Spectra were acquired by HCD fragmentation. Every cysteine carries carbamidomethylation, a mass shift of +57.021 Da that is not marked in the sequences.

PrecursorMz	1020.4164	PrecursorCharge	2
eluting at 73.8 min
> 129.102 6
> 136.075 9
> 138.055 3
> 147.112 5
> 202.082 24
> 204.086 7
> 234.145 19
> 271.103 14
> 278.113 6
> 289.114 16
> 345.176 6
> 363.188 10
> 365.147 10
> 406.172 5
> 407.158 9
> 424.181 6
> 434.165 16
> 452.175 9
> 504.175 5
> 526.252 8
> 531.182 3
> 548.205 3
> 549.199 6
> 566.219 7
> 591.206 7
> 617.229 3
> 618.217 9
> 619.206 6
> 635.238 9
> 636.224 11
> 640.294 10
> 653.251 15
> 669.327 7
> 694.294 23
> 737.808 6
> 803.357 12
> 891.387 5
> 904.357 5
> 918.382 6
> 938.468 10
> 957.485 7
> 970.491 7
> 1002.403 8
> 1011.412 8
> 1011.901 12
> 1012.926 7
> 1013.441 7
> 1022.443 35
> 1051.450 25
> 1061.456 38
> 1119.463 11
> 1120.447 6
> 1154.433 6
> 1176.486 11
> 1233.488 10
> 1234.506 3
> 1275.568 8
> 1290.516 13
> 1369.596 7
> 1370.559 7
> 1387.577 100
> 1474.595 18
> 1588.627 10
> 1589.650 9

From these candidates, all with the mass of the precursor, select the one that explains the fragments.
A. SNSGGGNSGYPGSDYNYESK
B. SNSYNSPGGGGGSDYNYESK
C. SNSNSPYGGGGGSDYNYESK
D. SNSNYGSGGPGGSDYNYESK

SNSYNSPGGGGGSDYNYESK, option B. Tally of matched b and y ions: 9 for A, 21 for B, 13 for C and 13 for D.

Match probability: 99%
Annotated peaks: 1387.58 -> y14 | 202.08 -> b2 | 694.29 -> y14(2+) | 234.15 -> y2 | 1474.60 -> y15 | 289.11 -> b3 | 434.17 -> b4-H2O | 653.25 -> b6 | 271.10 -> b3-H2O | 1290.52 -> y13 | 803.36 -> y6 | 1011.90 -> prec-NH3(2+) | 1119.46 -> y10 | 636.22 -> b6-NH3 | 1176.49 -> y11 | 640.29 -> y5 | 1233.49 -> y12 | 365.15 -> internal NSY | 363.19 -> y3 | 1588.63 -> y16 | 407.16 -> internal NYE | 452.18 -> b4 | 136.08 -> immonium Y | 635.24 -> b6-H2O | 1011.41 -> prec-H2O(2+) | 526.25 -> y4 | 566.22 -> b5 | 1370.56 -> y14-NH3 | 549.20 -> b5-NH3 | 424.18 -> a4 | 345.18 -> y3-H2O | 737.81 -> y15(2+) | 278.11 -> internal YN | 129.10 -> y1-H2O | 918.38 -> y7 | 147.11 -> y1 | 904.36 -> b10-NH3 | 548.21 -> b5-H2O